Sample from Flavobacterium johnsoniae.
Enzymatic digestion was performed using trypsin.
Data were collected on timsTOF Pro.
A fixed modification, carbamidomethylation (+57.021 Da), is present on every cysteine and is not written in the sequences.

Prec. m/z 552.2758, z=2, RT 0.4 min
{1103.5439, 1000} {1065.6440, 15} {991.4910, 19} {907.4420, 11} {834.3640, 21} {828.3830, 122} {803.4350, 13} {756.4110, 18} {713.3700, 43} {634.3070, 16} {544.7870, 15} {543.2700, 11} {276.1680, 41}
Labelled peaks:
  276.1680 y2
  834.3640 y7
  713.3700 b6
  828.3830 b7
  543.2700 parent-H2O 2+
  1103.5439 parent
Candidate peptides:
1. LRAEQDDTR	good
Modified residues: none
Elemental formula: C43H74N16O18
Precursor mass error: +0.3 ppm
Matched intensity: 92%
Bond coverage: 3 of 8
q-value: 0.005
Source protein: dGTPase (SAMN05444388_101412, A0A1M5GH98)
Order not shown by the fragments: L1-R2, A3-D6, T8-R9